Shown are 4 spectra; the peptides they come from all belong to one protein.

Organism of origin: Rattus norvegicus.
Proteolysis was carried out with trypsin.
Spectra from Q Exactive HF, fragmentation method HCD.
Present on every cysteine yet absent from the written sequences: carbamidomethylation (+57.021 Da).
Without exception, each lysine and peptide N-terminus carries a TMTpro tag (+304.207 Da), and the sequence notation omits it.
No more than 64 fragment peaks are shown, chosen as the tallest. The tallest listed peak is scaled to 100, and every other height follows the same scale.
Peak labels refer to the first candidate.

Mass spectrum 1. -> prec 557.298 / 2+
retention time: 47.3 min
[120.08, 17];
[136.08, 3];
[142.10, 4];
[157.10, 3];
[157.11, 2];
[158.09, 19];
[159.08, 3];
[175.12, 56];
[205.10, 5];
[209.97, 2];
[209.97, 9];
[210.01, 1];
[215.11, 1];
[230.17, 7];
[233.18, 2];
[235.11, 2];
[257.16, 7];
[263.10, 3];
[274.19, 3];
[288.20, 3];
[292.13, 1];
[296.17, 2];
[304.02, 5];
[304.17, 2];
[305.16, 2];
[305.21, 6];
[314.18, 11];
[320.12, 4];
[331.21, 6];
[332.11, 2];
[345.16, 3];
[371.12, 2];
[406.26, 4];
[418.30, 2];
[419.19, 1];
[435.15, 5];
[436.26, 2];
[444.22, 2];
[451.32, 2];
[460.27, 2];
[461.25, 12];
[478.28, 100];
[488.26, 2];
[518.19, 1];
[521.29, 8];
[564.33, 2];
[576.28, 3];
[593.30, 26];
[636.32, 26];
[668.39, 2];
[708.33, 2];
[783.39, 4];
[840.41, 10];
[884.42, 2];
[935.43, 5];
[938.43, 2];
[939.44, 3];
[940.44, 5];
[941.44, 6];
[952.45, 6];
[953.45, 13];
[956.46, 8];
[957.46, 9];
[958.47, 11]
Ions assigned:
  175.12 y1
  274.19 y2
  331.21 y3
  478.28 y4
  593.30 y5
  708.33 y6
  406.26 b1
  521.29 b2
  636.32 b3
  783.39 b4
  840.41 b5
  157.11 y1-H2O
  158.09 y1-NH3
  257.16 y2-NH3
  314.18 y3-NH3
  460.27 y4-H2O
  461.25 y4-NH3
  576.28 y5-NH3
  157.10 internal GV
  205.10 internal FG
  235.11 internal DF-CO
  263.10 internal DF
  304.17 internal FGV
  320.12 internal DFG
  419.19 internal DFGV
  435.15 internal DDFG
  120.08 imm. F
  305.21 intact tag
Best candidate: TDDFGVR
How sure: very high, 99%

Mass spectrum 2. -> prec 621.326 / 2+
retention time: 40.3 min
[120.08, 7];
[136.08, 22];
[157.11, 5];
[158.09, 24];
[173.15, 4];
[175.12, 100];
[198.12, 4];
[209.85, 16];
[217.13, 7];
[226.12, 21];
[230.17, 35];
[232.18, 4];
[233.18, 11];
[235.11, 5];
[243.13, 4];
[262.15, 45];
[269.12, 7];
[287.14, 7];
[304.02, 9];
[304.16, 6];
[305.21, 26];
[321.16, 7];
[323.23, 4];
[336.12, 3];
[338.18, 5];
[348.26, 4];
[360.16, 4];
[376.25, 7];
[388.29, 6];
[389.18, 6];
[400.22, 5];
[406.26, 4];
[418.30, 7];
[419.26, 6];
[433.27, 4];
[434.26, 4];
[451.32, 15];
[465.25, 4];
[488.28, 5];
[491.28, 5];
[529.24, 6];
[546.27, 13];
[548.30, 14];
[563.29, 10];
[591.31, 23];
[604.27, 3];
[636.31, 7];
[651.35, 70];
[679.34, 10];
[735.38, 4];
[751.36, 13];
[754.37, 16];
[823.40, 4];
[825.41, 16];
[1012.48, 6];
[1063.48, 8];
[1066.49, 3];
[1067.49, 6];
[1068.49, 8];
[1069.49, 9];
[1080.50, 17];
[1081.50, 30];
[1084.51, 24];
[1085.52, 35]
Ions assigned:
  175.12 y1
  304.16 y2
  488.28 y4
  651.35 y5
  823.40 y7
  419.26 b1
  591.31 b3
  754.37 b4
  825.41 b5
  157.11 y1-H2O
  158.09 y1-NH3
  287.14 y2-NH3
  400.22 y3-NH3
  336.12 internal GDY
  136.08 imm. Y
  305.21 intact tag
Best candidate: NGDYALER
How sure: very high, 99%

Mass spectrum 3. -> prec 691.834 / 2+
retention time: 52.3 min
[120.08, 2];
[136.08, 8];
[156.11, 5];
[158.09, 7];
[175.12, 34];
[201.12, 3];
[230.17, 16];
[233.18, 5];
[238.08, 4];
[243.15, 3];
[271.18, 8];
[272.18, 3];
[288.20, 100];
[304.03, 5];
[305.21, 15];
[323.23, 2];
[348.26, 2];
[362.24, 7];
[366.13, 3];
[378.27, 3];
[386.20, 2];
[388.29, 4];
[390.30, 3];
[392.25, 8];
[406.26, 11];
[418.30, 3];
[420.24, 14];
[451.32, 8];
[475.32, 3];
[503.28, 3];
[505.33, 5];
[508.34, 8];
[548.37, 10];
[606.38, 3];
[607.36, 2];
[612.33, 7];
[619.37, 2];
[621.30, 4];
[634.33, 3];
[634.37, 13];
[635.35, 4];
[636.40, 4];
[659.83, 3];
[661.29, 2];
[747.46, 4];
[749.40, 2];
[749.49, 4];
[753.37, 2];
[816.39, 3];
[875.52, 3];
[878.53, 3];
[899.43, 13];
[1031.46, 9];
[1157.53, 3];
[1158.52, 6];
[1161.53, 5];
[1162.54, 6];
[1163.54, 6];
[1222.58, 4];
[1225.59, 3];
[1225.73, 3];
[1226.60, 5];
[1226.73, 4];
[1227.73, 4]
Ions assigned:
  175.12 y1
  288.20 y2
  816.39 y6
  420.24 b1
  158.09 y1-NH3
  271.18 y2-NH3
  386.20 y3-NH3
  899.43 y7-CH4SO
  503.28 b2-CH4SO
  753.37 b4-CH4SO
  1031.46 b6-CH4SO
  392.25 a1
  659.83 prec-CH4SO²⁺
  366.13 internal SYD
  136.08 imm. Y
  305.21 intact tag
Best candidate: DM[+15.9949]YSYDIR
How sure: very high, 99%

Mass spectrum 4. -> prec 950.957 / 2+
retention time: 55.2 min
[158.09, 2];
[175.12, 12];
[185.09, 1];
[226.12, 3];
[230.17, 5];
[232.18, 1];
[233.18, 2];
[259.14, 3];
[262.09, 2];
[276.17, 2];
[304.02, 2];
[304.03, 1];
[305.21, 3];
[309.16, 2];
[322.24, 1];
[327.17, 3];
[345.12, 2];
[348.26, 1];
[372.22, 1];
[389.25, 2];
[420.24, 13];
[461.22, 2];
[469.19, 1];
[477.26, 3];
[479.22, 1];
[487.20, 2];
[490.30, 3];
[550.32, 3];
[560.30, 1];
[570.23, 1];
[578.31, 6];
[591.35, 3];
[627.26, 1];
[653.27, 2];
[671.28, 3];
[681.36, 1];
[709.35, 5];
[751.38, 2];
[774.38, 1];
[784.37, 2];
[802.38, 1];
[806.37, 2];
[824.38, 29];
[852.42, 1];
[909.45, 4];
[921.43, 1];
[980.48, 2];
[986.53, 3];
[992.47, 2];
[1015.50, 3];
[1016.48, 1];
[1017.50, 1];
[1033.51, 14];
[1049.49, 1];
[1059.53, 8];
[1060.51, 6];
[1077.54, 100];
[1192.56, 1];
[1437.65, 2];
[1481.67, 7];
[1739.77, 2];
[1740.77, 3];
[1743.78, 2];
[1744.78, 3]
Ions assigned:
  175.12 y1
  276.17 y2
  389.25 y3
  490.30 y4
  591.35 y5
  751.38 y6
  852.42 y7
  909.45 y8
  980.48 y9
  1077.54 y10
  1192.56 y11
  1481.67 y14
  420.24 b1
  477.26 b2
  578.31 b3
  709.35 b4
  824.38 b5
  921.43 b6
  992.47 b7
  1049.49 b8
  158.09 y1-NH3
  259.14 y2-NH3
  372.22 y3-NH3
  1059.53 y10-H2O
  1060.51 y10-NH3
  560.30 b3-H2O
  806.37 b5-H2O
  550.32 a3
  681.36 a4
  226.12 internal PAG
  262.09 internal TC
  327.17 internal PAGT
  487.20 internal PAGTC
  305.21 intact tag
Best candidate: DGTMDPAGTCTTLTR
How sure: very high, 99%

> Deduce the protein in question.
Sarcosine dehydrogenase, mitochondrial (Sardh, Q64380).

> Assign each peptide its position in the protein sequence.
DGTMDPAGTCTTLTR (209-223), TDDFGVR (245-251), DMYSYDIR (437-444), NGDYALER (886-893).

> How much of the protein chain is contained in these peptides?
38 of 919 residues covered (4%).